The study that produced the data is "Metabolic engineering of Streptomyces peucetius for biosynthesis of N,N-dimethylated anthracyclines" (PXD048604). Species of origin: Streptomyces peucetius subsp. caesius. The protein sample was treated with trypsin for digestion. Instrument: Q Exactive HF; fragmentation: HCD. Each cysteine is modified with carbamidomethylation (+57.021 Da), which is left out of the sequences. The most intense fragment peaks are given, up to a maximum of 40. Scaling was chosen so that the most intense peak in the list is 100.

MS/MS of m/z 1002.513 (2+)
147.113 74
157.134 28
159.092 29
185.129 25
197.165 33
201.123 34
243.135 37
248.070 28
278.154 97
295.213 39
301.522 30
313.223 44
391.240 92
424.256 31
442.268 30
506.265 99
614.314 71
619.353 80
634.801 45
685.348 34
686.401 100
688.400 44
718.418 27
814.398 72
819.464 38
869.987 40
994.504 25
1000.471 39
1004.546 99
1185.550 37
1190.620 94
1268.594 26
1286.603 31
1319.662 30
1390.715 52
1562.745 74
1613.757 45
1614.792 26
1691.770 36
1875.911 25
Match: KALEGDAEWGQTVLDLMK (confident, 99%)
PTMs: none
Monoisotopic mass: 2003.0034 Da
Matched intensity: 83%
Backbone bonds with an ion: 14 of 17
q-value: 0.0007
Protein match: Elongation factor Tu (tuf, A0ABY6ICY7)
Protein positions: 179-196
Species: Streptomyces peucetius
Neutral mass: 2003.011 Da
Order not shown by the fragments: A2-L3, G5-D6, G10-Q11
Fragment ions: 506.265 y4 | 1004.546 y9 | 278.154 y2 | 1190.620 y10 | 391.240 y3 | 619.353 y5 | 147.113 y1 | 1562.745 y14 | 814.398 b8 | 614.314 b6 | 1390.715 y12 | 1613.757 b15 | 634.801 b12-H2O 2+ | 313.223 b3 | 1000.471 b9 | 295.213 b3-H2O | 819.464 y7 | 1185.550 b11 | 243.135 internal LE | 1691.770 y15 | 201.123 internal TV | 685.348 b7 | 424.256 b4-H2O | 1286.603 b12 | 442.268 b4 | 1319.662 y11 | 159.092 imm(W) | 157.134 internal AL-CO | 718.418 y6 | 1268.594 b12-H2O | 1875.911 y17 | 185.129 internal AL